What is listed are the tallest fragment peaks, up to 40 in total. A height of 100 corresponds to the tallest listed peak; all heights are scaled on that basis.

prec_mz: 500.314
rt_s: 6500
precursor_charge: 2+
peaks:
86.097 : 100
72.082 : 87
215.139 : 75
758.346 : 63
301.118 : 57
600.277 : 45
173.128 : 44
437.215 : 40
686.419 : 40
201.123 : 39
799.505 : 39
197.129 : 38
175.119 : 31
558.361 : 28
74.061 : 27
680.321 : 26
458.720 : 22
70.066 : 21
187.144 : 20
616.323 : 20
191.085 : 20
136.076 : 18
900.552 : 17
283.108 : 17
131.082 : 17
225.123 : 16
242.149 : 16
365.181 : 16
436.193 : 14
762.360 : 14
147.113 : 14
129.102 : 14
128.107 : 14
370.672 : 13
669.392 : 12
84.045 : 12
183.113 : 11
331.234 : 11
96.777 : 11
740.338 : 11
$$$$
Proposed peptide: VTIQVQALK, probability 0.99
PTMs: none | Monoisotopic mass: 998.6124 Da | Explained intensity: 43% | Measured neutral mass: 998.613 Da
Peak annotations:
ion	m/z
V immonium	72.082
T immonium	74.061
Q-NH3 immonium	84.045
L/I immonium	86.097
y1-H2O	129.102
y1	147.113
a2	173.128
b2-H2O	183.113
b2	201.123
y3	331.234
y5	558.361
b6	669.392
y6	686.419
y7	799.505
y8	900.552

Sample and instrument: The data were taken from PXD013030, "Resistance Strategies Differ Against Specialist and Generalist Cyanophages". Sample details: organism: Synechococcus; treatment: cyanophage infection. Digestion: trypsin. Spectra were recorded on Q Exactive using HCD fragmentation.